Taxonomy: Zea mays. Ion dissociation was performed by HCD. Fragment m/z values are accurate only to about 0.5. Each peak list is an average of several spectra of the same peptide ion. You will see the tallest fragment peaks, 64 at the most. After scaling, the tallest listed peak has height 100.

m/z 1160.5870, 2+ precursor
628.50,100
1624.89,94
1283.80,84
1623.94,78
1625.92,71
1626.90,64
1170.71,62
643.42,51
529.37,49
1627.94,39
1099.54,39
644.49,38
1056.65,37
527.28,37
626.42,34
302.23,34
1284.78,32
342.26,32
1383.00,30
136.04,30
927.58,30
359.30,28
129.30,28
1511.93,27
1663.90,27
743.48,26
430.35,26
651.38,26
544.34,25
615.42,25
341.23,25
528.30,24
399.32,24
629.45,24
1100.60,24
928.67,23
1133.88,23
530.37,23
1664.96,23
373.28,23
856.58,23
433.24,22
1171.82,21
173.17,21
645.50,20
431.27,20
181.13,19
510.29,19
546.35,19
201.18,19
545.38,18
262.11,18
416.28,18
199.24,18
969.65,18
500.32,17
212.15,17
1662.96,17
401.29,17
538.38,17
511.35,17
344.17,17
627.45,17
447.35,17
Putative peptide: TAEFSSADEVINSLLDVRPEK
How sure: 0.99
Mods: none; Molecular formula: C100H162N26O37; Calculated monoisotopic mass: 2319.1594 Da; Explained intensity: 39%; Cleavages seen: 14 of 20; Residues whose order the peaks leave open: T1-A2, F4-A7, P19-K21
Fragment assignments:
y3: 373.28
y4: 529.37
y5: 628.50
y6: 743.48
y7: 856.58
y8: 969.65
y9: 1056.65
y10: 1170.71
y11: 1283.80
y12: 1383.00
y13: 1511.93
y14: 1626.90
b2: 173.17
b3: 302.23
y17-H2O 2+: 927.58
y4 M+1: 530.37
y5 M+1: 629.45
y10 M+1: 1171.82
y11 M+1: 1284.78
y14 M+1: 1627.94